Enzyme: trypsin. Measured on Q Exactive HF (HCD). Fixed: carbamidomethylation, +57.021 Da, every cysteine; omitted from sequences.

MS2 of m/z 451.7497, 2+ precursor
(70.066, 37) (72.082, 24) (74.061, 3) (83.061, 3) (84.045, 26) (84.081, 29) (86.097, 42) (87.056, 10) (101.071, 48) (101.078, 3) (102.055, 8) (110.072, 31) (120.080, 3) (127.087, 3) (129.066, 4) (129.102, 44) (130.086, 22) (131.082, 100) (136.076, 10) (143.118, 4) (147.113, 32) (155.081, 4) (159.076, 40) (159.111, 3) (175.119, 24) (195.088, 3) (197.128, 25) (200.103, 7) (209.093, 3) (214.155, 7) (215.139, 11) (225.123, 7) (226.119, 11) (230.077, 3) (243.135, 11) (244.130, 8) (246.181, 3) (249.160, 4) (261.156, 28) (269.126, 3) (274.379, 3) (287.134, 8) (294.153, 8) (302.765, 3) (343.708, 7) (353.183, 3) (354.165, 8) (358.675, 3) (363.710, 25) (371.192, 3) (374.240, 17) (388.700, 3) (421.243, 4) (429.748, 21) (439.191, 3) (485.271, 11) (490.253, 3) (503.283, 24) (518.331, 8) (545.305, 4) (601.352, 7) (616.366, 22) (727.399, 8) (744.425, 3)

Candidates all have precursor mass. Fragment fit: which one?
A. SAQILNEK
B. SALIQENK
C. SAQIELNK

Choice C, SAQIELNK. The b and y ions that match come to 6 for A, 4 for B and 8 for C.

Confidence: 99%
Peak identities: 147.11 is y1, 261.16 is y2, 374.24 is y3, 503.28 is y4, 616.37 is y5, 744.43 is y6, 159.08 is b2, 287.13 is b3, 129.10 is y1-H2O, 130.09 is y1-NH3, 244.13 is y2-NH3, 485.27 is y4-H2O, 727.40 is y6-NH3, 363.71 is y6-H2O^2, 269.13 is b3-H2O, 131.08 is a2, 200.10 is int. AQ, 215.14 is int. IE-CO, 225.12 is int. IE-H2O, 243.14 is int. IE, 353.18 is int. QIE-H2O, 371.19 is int. QIE, 84.05 is imm. E-H2O, 84.08 is imm. K-NH3, 86.10 is imm. L/I, 87.06 is imm. N, 101.07 is imm. Q, 102.06 is imm. E